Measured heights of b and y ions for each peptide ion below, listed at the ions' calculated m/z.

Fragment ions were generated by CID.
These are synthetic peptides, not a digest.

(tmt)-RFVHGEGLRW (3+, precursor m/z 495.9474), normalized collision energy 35
427.7170 ... 1000 (y7++)
477.2512 ... 375 (y8++)
478.2692 ... 375 (b6++)
563.3220 ... 375 (b8++)
385.2372 ... 312 (b4++)
717.3679 ... 312 (y6+)
474.2823 ... 250 (y3+)
641.3725 ... 250 (b9++)
413.7479 ... 188 (b5++)
506.7799 ... 188 (b7++)
531.3038 ... 188 (y4+)
632.4081 ... 188 (b3+)
205.0972 ... 125 (y1+)
316.7077 ... 62 (b3++)
359.1876 ... 62 (y6++)

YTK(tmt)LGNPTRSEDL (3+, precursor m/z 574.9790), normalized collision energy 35
817.4050 ... 1000 (y7+)
409.2061 ... 540 (y7++)
796.4175 ... 420 (b12++)
729.9093 ... 360 (y11++)
494.7383 ... 350 (y9++)
738.9041 ... 350 (b11++)
622.3762 ... 220 (b3+)
988.4694 ... 210 (y9+)
931.4479 ... 200 (y8+)
453.7660 ... 180 (b6++)
906.5247 ... 160 (b6+)
630.8668 ... 140 (b9++)
466.2276 ... 110 (y8++)
551.2804 ... 110 (y10++)
552.8162 ... 100 (b8++)
720.3522 ... 90 (y6+)
792.4817 ... 90 (b5+)
247.1288 ... 70 (y2+)
368.2338 ... 60 (b4++)
502.2923 ... 60 (b7++)
674.3828 ... 60 (b10++)
396.7445 ... 50 (b5++)
735.4603 ... 50 (b4+)
780.4332 ... 50 (y12++)
376.1714 ... 40 (y3+)
311.6917 ... 30 (b3++)
463.2035 ... 30 (y4+)
619.3046 ... 30 (y5+)
265.1183 ... 20 (b2+)
1101.5535 ... 10 (y10+)

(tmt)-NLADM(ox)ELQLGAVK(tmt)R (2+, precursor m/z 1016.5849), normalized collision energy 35
643.3613 ... 1000 (b4+)
695.4079 ... 333 (y10++)
1389.8086 ... 333 (y10+)
759.5038 ... 167 (y5+)
1113.7306 ... 167 (y8+)

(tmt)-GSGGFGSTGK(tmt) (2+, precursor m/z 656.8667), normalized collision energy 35
635.3350 ... 1000 (b5+)
678.3984 ... 366 (y5+)
939.5097 ... 253 (y8+)
621.3769 ... 239 (y4+)
488.2666 ... 211 (b4+)
534.3448 ... 197 (y3+)
692.3565 ... 197 (b6+)
376.2757 ... 183 (y1+)
433.2972 ... 183 (y2+)
779.3885 ... 169 (b7+)
882.4882 ... 141 (y7+)
937.4577 ... 127 (b9+)
374.2237 ... 113 (b2+)
431.2452 ... 113 (b3+)
825.4668 ... 113 (y6+)
1026.5417 ... 113 (y9+)
880.4362 ... 99 (b8+)
287.1917 ... 85 (b1+)
470.2585 ... 28 (y8++)
413.2370 ... 14 (y6++)

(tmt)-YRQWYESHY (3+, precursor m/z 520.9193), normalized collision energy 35
578.2928 ... 1000 (b6++)
621.8089 ... 830 (b7++)
690.3383 ... 520 (b8++)
677.3932 ... 210 (b3+)
406.1721 ... 120 (y3+)
182.0812 ... 110 (y1+)
319.1401 ... 50 (y2+)
698.2780 ... 50 (y5+)
275.1710 ... 40 (b2++)
339.2003 ... 40 (b3++)
393.2336 ... 30 (b1+)
432.2399 ... 30 (b4++)
506.7116 ... 30 (y7++)
513.7715 ... 30 (b5++)
535.2147 ... 20 (y4+)
549.3347 ... 20 (b2+)
884.3574 ... 20 (y6+)
1242.6105 ... 20 (b7+)
1155.5785 ... 10 (b6+)

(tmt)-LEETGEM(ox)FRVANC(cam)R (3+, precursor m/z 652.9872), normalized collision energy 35
678.8110 ... 1000 (y11++)
888.4512 ... 963 (b6+)
601.3395 ... 914 (b3+)
535.2551 ... 790 (y8++)
619.2980 ... 518 (y5+)
891.9213 ... 518 (b13++)
807.8536 ... 457 (y13++)
472.2969 ... 407 (b2+)
520.2296 ... 346 (y4+)
743.3323 ... 296 (y12++)
759.4086 ... 272 (b5+)
669.8317 ... 247 (b9++)
599.7764 ... 235 (y9++)
702.3871 ... 235 (b4+)
811.9059 ... 222 (b12++)
343.2543 ... 210 (b1+)
461.7374 ... 197 (y7++)
719.3659 ... 197 (b10++)
449.1925 ... 148 (y3+)
754.8845 ... 123 (b11++)
1035.4866 ... 111 (b7+)
628.2872 ... 99 (y10++)
335.1496 ... 62 (y2+)
388.2032 ... 37 (y6++)
1182.5551 ... 25 (b8+)

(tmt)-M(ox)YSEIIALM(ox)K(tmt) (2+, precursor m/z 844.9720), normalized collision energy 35
707.4323 ... 1000 (y4+)
756.3436 ... 1000 (b4+)
869.4276 ... 1000 (b5+)
982.5117 ... 1000 (b6+)